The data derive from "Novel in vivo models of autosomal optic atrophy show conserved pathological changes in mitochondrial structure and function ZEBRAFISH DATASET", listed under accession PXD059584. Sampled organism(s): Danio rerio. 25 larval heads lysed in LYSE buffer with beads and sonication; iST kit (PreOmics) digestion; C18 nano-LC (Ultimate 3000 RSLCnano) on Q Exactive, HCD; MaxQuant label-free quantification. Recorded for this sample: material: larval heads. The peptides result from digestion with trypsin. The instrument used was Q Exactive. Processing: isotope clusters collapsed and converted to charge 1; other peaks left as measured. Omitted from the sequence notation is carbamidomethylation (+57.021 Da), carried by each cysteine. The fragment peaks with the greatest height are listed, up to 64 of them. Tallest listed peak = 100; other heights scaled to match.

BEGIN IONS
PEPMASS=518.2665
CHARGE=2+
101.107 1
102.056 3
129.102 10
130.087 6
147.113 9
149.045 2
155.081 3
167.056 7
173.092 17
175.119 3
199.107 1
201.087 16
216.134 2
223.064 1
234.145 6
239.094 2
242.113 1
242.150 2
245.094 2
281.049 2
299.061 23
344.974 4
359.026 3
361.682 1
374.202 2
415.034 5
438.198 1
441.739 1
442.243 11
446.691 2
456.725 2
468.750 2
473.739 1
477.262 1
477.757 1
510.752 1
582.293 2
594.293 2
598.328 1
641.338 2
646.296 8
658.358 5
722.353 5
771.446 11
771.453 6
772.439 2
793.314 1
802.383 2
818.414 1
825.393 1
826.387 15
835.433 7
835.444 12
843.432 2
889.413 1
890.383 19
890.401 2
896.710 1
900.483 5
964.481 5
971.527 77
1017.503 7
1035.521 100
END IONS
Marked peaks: 147.113 y1 +K; 234.145 y2 +S; 438.198 y4 +GM[+15.9949]; 594.293 y5 +R; 722.353 y6 +Q; 361.682 y6 2+; 835.444 y7 +L; 964.481 y8 +E; 201.087 b2 +AE; 598.328 b5 +LQR; 802.383 b7 +GM[+15.9949]; 889.413 b8 +S; 129.102 y1-H2O; 130.087 y1-NH3; 216.134 y2-H2O; 374.202 y4-CH4SO; 658.358 y6-CH4SO; 771.446 y7-CH4SO; 818.414 y7-NH3; 900.483 y8-CH4SO; 473.739 y8-H2O 2+; 173.092 a2; 1035.521 p; 101.107 immonium K; 102.056 immonium E
Sequence: AELQRGM[+15.9949]SK 0.99
Elemental formula: C41H74N14O15S; Monoisotopic mass: 1034.5179 Da; Bond coverage: 7 of 8; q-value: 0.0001; Neutral mass: 1034.518 Da; Residues the ladder does not order: G6-M7